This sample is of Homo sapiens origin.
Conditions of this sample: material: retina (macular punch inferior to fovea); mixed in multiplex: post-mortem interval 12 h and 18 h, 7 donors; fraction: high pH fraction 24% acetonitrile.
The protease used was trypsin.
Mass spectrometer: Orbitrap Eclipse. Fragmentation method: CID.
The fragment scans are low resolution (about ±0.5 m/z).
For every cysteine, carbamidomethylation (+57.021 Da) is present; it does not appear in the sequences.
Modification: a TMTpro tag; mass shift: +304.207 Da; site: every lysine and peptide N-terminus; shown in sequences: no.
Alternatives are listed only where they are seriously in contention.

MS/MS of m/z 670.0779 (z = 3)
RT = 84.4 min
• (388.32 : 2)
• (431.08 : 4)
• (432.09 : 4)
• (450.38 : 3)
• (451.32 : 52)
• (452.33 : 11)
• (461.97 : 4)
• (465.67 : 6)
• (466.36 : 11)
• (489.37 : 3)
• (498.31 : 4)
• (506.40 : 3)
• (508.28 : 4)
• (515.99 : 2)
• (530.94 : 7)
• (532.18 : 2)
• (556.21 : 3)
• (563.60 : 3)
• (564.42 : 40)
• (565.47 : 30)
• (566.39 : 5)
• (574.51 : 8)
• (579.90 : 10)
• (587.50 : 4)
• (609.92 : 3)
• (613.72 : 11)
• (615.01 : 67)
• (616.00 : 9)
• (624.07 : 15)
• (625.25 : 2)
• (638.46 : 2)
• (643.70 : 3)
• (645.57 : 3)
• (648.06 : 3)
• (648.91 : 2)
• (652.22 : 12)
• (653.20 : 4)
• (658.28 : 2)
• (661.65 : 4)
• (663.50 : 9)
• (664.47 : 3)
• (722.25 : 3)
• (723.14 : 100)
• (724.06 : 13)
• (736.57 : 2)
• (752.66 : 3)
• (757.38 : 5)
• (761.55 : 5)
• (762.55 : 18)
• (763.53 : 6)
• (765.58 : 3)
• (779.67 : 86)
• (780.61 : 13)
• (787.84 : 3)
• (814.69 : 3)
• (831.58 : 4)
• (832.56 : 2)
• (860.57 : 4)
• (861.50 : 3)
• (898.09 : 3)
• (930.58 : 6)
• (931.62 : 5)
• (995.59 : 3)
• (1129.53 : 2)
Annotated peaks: 723.14 b11++, 779.67 b12++, 615.01 b9-H2O++, 451.32 y1, 564.42 y2, 762.55 y4, 624.07 b9++, 452.33 y1 iso1, 663.50 y3, 763.53 y4 iso1, 761.55 b4, 860.57 b5, 664.47 y3 iso1, 861.50 b5 iso1
Top candidate: DELVVAESVVVIK (fairly high); else DEIVVAESVVVIK (very low)
Mass alone cannot separate the I and L versions.
Elemental formula: C79[13C]14H160N16[15N]4O27; Calculated monoisotopic mass: 2007.2113 Da; Mass error: +0.3 ppm; Neutral mass: 2007.212 Da; Order not shown by the fragments: D1-V4, A6-V9